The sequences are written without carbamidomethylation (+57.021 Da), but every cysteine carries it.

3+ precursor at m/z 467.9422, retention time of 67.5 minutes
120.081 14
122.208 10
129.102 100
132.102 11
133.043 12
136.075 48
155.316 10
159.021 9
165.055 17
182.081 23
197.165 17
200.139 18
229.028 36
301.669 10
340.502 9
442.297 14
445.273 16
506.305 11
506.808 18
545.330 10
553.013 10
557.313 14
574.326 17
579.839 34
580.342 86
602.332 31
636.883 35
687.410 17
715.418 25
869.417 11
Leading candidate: KLTVCILEAKNL
Conf.: 0.99
Modified residues: only the fixed ones
Molecular formula: C62H112N16O18S
Mass error: -1.0 ppm
Intensity explained: 22%
Backbone bonds with an ion: 6 of 11
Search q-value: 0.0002
Species: Homo sapiens
What each peak is: 602.332 [b5] | 715.418 [b6] | 687.410 [y6] | 574.326 [y5] | 445.273 [y4] | 442.297 [b4] | 133.043 [immonium C(cam)] | 132.102 [y1] | 301.669 [b5 2+]

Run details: Origin (species): Homo sapiens. Recorded for this sample: material: frontal cortex; clinical group: Alzheimer's disease. The enzyme used for digestion was Lys-N. Fragment spectra were generated by HCD and measured on Orbitrap Eclipse.